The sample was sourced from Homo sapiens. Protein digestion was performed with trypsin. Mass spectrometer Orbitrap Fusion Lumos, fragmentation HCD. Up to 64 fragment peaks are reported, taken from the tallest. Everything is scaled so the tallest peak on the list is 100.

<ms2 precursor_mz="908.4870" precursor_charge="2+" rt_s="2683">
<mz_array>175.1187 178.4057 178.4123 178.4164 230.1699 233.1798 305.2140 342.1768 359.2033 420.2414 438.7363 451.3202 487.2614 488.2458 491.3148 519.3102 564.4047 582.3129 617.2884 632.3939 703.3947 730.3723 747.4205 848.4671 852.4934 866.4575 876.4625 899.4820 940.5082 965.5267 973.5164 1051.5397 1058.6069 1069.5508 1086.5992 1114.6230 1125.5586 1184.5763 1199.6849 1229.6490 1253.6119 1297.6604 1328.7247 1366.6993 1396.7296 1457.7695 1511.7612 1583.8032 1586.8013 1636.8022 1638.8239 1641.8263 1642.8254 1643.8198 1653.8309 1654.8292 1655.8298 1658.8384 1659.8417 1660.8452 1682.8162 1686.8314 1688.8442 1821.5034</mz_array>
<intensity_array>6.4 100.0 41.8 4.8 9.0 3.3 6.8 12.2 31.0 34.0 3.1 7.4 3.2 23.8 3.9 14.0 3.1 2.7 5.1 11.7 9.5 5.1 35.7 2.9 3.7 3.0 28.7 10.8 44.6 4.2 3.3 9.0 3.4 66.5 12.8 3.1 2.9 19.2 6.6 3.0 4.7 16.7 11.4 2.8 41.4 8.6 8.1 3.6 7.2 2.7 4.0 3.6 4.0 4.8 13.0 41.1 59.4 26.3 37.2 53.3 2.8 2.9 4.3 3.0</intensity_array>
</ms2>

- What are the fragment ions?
  175.1187,y1
359.2033,y3
488.2458,y4
617.2884,y5
730.3723,y6
940.5082,y8
1069.5508,y9
1184.5763,y10
1297.6604,y11
1396.7296,y12
420.2414,b1
519.3102,b2
632.3939,b3
747.4205,b4
876.4625,b5
973.5164,b6
1086.5992,b7
1199.6849,b8
1328.7247,b9
1457.7695,b10
342.1768,y3-NH3
1051.5397,y9-H2O
491.3148,a2
848.4671,a5
1058.6069,a7
899.4820,precursor-H2O++
582.3129,PIIEE internal
305.2140,intact tag

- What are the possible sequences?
  [TMTpro]-DVIDEPIIEEPSR
Certainty: very high, 99%
Also possible: none found

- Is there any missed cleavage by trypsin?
  There are none.